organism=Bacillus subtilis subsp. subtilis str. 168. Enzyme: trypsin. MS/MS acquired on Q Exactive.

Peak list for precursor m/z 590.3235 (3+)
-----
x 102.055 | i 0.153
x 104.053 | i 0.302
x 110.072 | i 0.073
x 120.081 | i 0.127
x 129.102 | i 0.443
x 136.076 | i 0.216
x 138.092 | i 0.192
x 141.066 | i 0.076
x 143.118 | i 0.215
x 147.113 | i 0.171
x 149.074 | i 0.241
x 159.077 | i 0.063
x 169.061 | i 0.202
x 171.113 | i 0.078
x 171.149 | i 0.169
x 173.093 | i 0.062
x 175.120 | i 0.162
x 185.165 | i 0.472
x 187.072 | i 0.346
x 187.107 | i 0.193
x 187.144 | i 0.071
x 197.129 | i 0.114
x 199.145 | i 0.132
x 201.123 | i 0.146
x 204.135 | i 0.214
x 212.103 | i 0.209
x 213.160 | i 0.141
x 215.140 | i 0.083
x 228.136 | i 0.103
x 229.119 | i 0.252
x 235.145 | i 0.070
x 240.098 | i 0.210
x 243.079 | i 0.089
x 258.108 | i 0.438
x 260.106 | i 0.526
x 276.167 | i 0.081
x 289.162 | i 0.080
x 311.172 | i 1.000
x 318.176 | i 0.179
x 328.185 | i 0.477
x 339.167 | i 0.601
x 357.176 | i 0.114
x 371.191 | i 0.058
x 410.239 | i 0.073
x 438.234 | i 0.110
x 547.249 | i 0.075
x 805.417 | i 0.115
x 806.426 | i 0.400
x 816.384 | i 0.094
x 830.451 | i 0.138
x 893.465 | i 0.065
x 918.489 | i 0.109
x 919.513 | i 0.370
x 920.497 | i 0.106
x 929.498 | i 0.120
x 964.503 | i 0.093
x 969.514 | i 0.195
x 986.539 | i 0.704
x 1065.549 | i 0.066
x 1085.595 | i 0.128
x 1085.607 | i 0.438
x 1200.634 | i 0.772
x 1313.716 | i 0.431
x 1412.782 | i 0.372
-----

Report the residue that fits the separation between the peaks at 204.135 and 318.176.
The residue mass of asparagine (N) is 114.043, which matches the gap of 114.041.

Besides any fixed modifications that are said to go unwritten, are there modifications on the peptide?
None to report.

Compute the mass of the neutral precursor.
Evaluating 3 × (m/z − 1.00728) gives 1767.949 Da.

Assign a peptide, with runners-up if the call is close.
EGAVVIDVGVNRLENGK [secure]

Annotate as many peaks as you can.
y1: 147.113
y2: 204.135
y3: 318.176
y7: 830.451
y9: 986.539
y10: 1085.607
y11: 1200.634
y12: 1313.716
y13: 1412.782
b2: 187.072
b3: 258.108
b4: 357.176
y1-H2O: 129.102
y2-NH3: 187.107
y9-NH3: 969.514
b2-H2O: 169.061
b3-H2O: 240.098
b4-H2O: 339.167
b5-H2O: 438.234
a1: 102.055
a2: 159.077
int(AV-CO): 143.118
int(AV): 171.113
int(VV-CO): 171.149
int(VI-CO): 185.165
int(VV): 199.145
int(ID-CO): 201.123
int(VI): 213.160
int(GAV): 228.136
int(ID): 229.119
int(VID): 328.185
int(DVGV): 371.191

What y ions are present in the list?
y1, y2, y3, y7, y9, y10, y11, y12 and y13.